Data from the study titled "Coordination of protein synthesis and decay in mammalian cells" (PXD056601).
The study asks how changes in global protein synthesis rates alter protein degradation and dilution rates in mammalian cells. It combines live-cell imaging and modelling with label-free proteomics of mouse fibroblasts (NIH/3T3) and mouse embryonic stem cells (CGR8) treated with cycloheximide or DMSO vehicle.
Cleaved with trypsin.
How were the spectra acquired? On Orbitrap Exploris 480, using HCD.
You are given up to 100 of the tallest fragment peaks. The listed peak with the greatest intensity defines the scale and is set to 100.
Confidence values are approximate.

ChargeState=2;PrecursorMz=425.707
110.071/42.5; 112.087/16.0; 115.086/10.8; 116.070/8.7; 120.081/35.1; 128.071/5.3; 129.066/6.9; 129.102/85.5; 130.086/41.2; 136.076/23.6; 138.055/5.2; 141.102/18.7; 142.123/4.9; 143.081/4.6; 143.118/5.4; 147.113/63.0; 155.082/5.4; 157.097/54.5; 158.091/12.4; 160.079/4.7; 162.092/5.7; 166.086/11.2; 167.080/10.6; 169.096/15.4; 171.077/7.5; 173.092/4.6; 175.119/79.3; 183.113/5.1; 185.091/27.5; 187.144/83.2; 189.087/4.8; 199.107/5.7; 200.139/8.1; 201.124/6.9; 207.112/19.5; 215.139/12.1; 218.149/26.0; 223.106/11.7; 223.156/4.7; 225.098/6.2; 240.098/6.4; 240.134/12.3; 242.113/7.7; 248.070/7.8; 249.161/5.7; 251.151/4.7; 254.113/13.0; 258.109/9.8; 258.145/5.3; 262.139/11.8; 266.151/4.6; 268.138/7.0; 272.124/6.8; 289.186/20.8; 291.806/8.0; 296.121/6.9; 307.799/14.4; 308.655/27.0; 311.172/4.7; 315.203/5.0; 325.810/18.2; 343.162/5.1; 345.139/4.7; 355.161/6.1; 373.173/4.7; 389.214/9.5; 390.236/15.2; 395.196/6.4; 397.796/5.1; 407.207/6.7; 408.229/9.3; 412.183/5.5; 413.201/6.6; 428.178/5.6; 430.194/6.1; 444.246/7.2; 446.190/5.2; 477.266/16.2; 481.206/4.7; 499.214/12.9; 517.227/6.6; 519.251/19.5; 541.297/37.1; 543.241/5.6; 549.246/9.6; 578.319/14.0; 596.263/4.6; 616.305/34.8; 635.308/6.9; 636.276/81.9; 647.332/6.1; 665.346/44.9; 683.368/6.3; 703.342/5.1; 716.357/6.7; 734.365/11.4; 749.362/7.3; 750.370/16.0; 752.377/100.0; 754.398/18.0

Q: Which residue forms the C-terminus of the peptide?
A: R, arginine.

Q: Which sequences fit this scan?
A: {"TLSC[Carbamidomethyl]VDR": "secure, 98%"}

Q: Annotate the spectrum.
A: {"175.119": "y_1+", "389.214": "y_3+", "549.246": "y_4+", "636.276": "y_5+", "749.362": "y_6+", "215.139": "b_2+", "158.091": "y_1-NH3+", "187.144": "a_2+", "112.087": "imm R-NH3"}